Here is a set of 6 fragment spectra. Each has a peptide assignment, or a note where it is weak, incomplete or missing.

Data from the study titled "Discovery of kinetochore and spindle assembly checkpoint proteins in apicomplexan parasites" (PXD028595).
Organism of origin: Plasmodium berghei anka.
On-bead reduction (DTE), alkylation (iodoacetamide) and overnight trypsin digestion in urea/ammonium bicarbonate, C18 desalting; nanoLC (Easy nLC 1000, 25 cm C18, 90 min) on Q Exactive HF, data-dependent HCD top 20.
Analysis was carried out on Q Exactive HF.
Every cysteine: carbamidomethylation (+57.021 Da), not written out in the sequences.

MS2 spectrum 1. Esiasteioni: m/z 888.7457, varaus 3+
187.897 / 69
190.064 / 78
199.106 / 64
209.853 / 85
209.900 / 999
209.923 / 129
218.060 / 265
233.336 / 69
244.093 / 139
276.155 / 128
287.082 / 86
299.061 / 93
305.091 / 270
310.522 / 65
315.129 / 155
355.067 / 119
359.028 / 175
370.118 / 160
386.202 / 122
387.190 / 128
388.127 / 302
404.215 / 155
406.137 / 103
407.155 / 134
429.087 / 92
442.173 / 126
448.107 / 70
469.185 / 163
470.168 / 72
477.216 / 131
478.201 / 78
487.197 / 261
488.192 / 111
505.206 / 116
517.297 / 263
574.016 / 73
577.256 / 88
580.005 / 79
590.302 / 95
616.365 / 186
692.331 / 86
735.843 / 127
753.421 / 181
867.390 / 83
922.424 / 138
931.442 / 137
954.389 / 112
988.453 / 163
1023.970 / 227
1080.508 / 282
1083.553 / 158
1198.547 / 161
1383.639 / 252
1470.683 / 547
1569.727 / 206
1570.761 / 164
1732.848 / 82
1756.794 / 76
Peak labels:
190.064,a2
218.060,b2
244.093,internal DQ
276.155,y2
287.082,b3-H2O
305.091,b3
315.129,internal ADQ
386.202,y3-H2O
387.190,y3-NH3
388.127,b4-H2O
404.215,y3
406.137,b4
407.155,internal DQY
477.216,a5
487.197,b5-H2O
488.192,b5-H2O isotope
505.206,b5
517.297,y4
616.365,y5
692.331,y12++
735.843,y13++
753.421,y6
922.424,y16-NH3++
988.453,y17++
1023.970,y18++
1080.508,y19++
1083.553,y9
1198.547,y10
1383.639,y12
1470.683,y13
1569.727,y14
Rank 1: CGSTVIADQYVSGQDNSEHVIQEK (near certain, 99%)
Calculated mass: 2663.2133 Da
Precursor neutral mass: 2663.215 Da

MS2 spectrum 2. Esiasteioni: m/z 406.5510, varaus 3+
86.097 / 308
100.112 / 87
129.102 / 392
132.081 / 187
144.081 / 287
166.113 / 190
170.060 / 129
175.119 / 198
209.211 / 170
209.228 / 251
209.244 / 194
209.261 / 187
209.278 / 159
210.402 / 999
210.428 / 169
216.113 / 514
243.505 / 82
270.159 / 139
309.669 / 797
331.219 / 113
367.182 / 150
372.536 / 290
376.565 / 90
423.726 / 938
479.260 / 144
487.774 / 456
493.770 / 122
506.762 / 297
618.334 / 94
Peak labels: -
Rank 1: unassigned
Precursor neutral mass: 1216.631 Da

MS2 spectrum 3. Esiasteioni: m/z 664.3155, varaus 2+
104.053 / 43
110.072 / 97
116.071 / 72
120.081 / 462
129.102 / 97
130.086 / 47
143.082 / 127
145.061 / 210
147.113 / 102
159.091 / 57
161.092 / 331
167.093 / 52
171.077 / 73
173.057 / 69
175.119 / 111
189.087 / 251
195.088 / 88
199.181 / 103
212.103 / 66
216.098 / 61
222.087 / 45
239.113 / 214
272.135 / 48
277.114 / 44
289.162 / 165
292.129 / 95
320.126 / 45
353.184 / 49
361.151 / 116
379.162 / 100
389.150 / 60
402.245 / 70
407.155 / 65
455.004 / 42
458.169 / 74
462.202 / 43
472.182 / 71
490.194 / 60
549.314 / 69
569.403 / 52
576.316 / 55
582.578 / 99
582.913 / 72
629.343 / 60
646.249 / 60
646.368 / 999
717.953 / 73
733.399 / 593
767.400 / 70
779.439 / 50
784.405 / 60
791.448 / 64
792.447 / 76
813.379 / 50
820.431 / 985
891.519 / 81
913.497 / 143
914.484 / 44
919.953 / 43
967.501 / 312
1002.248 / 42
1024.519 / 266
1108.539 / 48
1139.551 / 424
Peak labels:
120.081,imm F
145.061,internal N(deam)G-CO
161.092,a2
171.077,b2-H2O
173.057,internal N(deam)G
175.119,y1
189.087,b2
272.135,y2-NH3
289.162,y2
292.129,internal GFS
320.126,internal N(deam)GF
379.162,internal GFSS
402.245,y3
407.155,internal SN(deam)GF
490.194,b5-H2O
549.314,y4
629.343,y5-NH3
646.368,y5
733.399,y6
820.431,y7
967.501,y8
1024.519,y9
1139.551,y10
Rank 1: TSN(deam)GFSSPFINR (near certain, 99%)
Calculated mass: 1326.6204 Da
Precursor neutral mass: 1326.616 Da

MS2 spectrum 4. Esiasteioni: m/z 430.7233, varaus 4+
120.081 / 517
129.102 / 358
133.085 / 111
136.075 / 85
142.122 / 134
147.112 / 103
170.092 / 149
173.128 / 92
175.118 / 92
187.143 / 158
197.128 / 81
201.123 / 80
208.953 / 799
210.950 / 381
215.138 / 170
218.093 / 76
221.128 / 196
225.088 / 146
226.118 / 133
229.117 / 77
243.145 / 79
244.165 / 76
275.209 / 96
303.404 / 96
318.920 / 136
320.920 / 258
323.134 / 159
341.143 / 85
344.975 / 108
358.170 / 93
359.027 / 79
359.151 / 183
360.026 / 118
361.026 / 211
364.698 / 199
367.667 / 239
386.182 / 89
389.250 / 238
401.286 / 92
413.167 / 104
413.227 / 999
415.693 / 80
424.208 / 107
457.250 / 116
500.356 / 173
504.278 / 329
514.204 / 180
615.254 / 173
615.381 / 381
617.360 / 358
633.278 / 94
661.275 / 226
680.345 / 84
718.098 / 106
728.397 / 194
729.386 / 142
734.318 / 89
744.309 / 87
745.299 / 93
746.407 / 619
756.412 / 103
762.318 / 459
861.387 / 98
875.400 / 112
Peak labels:
120.081,imm F
129.102,y1-H2O
147.112,y1
187.143,a2
197.128,b2-H2O
215.138,b2
275.209,y2
358.170,internal N(deam)NK
364.698,y6-H2O++
386.182,internal TFH
389.250,y3
504.278,y4
514.204,internal FHDN
617.360,y5
728.397,y6-H2O
729.386,y6-NH3
746.407,y6
875.400,b7
Rank 1: LTFHDNFVEIN(deam)NKK (very likely, 95%)
Calculated mass: 1718.8628 Da
Precursor neutral mass: 1718.864 Da

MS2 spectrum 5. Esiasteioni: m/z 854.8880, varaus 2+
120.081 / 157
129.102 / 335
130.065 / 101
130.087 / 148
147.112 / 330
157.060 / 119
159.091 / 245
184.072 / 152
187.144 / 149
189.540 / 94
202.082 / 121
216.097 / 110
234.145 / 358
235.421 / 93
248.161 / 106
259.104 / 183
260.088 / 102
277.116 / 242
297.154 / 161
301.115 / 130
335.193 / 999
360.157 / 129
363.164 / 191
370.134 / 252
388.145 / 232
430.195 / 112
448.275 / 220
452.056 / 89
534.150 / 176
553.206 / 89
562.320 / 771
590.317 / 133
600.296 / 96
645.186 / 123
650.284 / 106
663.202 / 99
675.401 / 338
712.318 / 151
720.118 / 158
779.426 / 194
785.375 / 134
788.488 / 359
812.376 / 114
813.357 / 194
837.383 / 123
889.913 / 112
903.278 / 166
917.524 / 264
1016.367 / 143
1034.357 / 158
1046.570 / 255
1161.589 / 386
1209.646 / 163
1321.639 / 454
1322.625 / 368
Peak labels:
129.102,y1-H2O
130.087,y1-NH3
147.112,y1
184.072,b2-H2O
202.082,b2
234.145,y2
259.104,b3
301.115,internal NGQ(deam)
335.193,y3
360.157,a4
370.134,b4-H2O
388.145,b4
448.275,y4
534.150,internal Q(deam)CDE
562.320,y5
645.186,b6-H2O
663.202,b6
675.401,y6
788.488,y7
903.278,b8-H2O
917.524,y8
1016.367,b9-H2O
1034.357,b9
1046.570,y9
1161.589,y10
1321.639,y11
1322.625,y11 isotope
Rank 1: SNGQ(deam)CDEELINITSK (toss-up, 50%); or SN(deam)GQCDEELINITSK (toss-up, 45%)
Precursor neutral mass: 1707.761 Da

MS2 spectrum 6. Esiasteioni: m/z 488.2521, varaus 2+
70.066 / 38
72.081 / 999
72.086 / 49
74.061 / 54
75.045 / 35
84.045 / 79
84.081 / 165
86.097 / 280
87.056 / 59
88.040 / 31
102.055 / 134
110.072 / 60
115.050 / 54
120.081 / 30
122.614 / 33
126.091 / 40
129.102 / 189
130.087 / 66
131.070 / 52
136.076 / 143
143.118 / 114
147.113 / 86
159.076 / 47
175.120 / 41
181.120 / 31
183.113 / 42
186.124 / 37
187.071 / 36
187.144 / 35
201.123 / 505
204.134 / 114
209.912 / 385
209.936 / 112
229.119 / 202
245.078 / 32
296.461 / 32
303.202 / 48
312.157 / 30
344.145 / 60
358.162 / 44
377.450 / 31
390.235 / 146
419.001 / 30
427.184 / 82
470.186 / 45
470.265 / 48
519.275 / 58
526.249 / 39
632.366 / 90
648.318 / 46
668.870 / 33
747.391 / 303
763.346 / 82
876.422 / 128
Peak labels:
84.045,imm E-H2O
84.081,imm K-NH3
86.097,imm L/I
88.040,imm D
102.055,imm E
129.102,y1-H2O
130.087,y1-NH3
147.113,y1
201.123,a2
229.119,b2
344.145,b3
358.162,internal DIE
390.235,y3
519.275,y4
632.366,y5
747.391,y6
Rank 1: LN(deam)DIEKN(deam)K (near certain, 99%)
Calculated mass: 974.4920 Da
Precursor neutral mass: 974.490 Da